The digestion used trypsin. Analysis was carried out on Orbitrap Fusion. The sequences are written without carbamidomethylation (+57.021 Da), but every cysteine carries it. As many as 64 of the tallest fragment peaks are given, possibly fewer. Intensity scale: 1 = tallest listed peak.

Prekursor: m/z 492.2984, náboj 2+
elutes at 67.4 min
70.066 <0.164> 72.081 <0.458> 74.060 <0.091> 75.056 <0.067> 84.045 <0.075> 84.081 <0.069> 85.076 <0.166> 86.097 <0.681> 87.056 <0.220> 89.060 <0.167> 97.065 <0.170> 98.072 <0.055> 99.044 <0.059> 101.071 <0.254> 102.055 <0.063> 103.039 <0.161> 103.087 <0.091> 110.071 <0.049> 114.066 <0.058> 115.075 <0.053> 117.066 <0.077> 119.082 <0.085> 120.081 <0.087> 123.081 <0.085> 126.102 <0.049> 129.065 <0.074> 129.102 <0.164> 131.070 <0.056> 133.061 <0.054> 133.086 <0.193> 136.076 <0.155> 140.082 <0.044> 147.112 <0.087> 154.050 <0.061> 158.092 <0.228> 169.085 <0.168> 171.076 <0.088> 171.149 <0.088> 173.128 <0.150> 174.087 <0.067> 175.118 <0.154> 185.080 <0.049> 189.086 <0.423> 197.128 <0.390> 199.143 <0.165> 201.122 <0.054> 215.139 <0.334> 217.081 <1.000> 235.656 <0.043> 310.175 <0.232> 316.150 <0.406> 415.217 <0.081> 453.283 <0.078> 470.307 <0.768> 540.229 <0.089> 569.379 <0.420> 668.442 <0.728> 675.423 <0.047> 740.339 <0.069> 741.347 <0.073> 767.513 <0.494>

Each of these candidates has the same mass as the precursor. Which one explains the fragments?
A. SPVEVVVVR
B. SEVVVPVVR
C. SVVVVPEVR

B.

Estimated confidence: 0.99
Ion assignments: 70.066 -> Imm-P, 72.081 -> Imm-V, 84.045 -> Imm-E-H2O, 102.055 -> Imm-E, 158.092 -> y1-NH3, 171.149 -> VV-CO internal, 175.118 -> y1, 189.086 -> a2, 197.128 -> VP internal, 199.143 -> VV internal, 217.081 -> b2, 235.656 -> y4 2+, 316.150 -> b3, 415.217 -> b4, 453.283 -> y4-NH3, 470.307 -> y4, 569.379 -> y5, 668.442 -> y6, 767.513 -> y7